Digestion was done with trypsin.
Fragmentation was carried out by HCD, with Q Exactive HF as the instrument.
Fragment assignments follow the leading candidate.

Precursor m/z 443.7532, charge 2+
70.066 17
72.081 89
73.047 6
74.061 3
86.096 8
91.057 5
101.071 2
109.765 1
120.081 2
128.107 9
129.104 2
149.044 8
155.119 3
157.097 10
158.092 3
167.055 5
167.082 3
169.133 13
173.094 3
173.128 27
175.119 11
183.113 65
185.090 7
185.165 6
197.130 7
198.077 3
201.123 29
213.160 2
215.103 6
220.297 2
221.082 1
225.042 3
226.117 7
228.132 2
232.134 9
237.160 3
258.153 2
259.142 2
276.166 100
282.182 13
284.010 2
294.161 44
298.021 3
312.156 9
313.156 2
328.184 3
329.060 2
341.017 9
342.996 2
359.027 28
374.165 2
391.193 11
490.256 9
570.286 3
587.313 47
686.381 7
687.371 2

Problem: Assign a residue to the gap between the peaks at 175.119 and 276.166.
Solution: The residue matching the gap of 101.047 is threonine (T), residue mass 101.048.

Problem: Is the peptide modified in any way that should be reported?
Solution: None.

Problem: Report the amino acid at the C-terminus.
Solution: Arginine, symbol R.

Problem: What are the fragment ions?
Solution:
175.119,y1 +R
276.166,y2 +T
391.193,y3 +D
490.256,y4 +V
587.313,y5 +P
294.161,y5 2+
686.381,y6 +V
201.123,b2 +VT
158.092,y1-NH3
258.153,y2-H2O
259.142,y2-NH3
374.165,y3-NH3
570.286,y5-NH3
183.113,b2-H2O
282.182,b3-H2O
173.128,a2
215.103,VD internal
312.156,PVD internal
70.066,imm P
72.081,imm V
74.061,imm T

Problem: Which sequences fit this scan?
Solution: VTVPVDTR (99%)

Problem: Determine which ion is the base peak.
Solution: At m/z 276.166 the ion is y2, which denotes the last 2 residues (TR), charge 1+.

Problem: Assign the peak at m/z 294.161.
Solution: Ion y5 2+ is the peak at m/z 294.161: the last 5 residues (PVDTR), charge 2+.